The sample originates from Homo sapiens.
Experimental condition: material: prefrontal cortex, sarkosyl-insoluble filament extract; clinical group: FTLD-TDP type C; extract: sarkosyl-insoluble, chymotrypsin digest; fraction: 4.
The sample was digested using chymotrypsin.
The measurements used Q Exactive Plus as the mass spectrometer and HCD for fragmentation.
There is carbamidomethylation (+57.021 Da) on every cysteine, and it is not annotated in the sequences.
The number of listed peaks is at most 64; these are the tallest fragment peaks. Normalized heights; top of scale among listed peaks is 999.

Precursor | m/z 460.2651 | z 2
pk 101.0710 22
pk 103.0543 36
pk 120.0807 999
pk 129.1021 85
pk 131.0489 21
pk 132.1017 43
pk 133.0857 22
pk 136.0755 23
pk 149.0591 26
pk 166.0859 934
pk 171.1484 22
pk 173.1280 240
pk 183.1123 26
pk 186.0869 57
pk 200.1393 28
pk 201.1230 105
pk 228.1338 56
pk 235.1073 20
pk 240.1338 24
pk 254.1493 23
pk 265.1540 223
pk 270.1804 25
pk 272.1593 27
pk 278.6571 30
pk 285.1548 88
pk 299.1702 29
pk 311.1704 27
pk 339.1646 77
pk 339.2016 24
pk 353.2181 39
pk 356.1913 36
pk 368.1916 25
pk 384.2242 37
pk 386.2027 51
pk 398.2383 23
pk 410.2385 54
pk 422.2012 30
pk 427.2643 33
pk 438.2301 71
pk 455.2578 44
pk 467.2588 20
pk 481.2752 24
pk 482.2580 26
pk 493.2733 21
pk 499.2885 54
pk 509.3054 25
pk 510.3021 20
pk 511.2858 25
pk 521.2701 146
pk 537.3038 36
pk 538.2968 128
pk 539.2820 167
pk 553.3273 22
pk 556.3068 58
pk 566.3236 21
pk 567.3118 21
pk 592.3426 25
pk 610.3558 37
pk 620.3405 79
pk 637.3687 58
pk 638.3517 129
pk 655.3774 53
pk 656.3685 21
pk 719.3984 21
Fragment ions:
166.0859,y1 +F
265.1540,y2 +V
719.3984,y7
201.1230,b2 +TV
272.1593,b3 +A
386.2027,b4 +N
499.2885,b5 +L
556.3068,b6 +G
655.3774,b7 +V
183.1123,b2-H2O
254.1493,b3-H2O
368.1916,b4-H2O
481.2752,b5-H2O
482.2580,b5-NH3
538.2968,b6-H2O
539.2820,b6-NH3
637.3687,b7-H2O
638.3517,b7-NH3
173.1280,a2
186.0869,int. AN
200.1393,int. NL-CO
228.1338,int. NL
270.1804,int. LGV
285.1548,int. VAN
299.1702,int. ANL
356.1913,int. ANLG
384.2242,int. NLGV
398.2383,int. VANL
120.0807,imm F
Candidate peptides: {"TVANLGVVF": "99%"}
Precursor mass error: -2.0 ppm
Share of listed intensity explained: 74%
Backbone bonds with an ion: 7 of 8
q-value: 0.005
Cleavage: one end was not made by the enzyme